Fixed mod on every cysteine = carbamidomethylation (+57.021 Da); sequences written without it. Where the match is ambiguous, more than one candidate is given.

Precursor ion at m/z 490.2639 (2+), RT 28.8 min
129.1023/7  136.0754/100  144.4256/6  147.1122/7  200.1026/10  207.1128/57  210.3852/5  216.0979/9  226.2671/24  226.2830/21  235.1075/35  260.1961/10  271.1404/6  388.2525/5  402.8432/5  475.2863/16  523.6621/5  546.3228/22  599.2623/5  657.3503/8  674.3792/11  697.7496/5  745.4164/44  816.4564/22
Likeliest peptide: YAAQASQLK (confidence 0.99)
Chemical formula: C43H70N12O14
Matched intensity: 83%
Bond coverage: 8 of 8
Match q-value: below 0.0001
Protein match: ZN622/Rei1/Reh1 zinc finger C2H2-type domain-containing protein (CHLRE_17g716400v5, A0A2K3CPY6)
Location: 459-467
Protein's organism: Chlamydomonas reinhardtii
Neutral mass: 978.513 Da
Order not shown by the fragments: none
Annotated peaks: immonium Y (136.0754), a2+ (207.1128), y7+ (745.4164), b2+ (235.1075), y8+ (816.4564), y5+ (546.3228), y4+ (475.2863), y6+ (674.3792), y2+ (260.1961), internal AQ (200.1026), internal SQ (216.0979), y6-NH3+ (657.3503), y1+ (147.1122), y1-H2O+ (129.1023), internal AAQ (271.1404), y3+ (388.2525)

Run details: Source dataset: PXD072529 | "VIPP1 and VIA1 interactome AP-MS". Organisms in this study: Synechocystis sp. PCC 6803 and Chlamydomonas reinhardtii. Sample conditions: extract: co-immunoprecipitation eluate, in-gel trypsin digest. Proteins were cut into peptides with trypsin. Note that fragmentation was by HCD.